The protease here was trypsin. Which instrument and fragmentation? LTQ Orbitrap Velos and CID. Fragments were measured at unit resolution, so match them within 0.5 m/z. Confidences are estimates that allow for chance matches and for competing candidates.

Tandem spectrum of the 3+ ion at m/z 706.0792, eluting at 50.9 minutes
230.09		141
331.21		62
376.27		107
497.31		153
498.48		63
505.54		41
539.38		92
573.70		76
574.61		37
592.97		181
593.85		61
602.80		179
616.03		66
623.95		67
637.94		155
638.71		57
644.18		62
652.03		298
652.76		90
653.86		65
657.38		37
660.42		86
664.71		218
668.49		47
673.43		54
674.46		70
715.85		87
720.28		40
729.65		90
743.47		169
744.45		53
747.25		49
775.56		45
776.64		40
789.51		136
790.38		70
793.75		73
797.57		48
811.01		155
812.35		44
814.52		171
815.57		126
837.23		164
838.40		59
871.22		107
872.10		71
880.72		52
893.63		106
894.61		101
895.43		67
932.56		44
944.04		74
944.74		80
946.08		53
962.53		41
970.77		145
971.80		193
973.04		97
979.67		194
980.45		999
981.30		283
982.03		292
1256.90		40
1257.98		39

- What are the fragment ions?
  652.03 [b8++], 664.71 [y8++], 602.80 [b7++], 814.52 [y5], 743.47 [y4], 837.23 [y11++], 789.51 [b5 or b11++], 376.27 [y1], 871.22 [b12++], 893.63 [y12++], 539.38 [y2], 715.85 [b10++], 660.42 [b4], 793.75 [y10++], 331.21 [b1], 744.45 [y4 iso1], 797.57 [y5-NH3], 668.49 [y3-H2O]

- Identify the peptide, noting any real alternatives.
  [TMT6plex]-TISEEK[TMT6plex]GVAGFYK[TMT6plex] (confidence 0.99)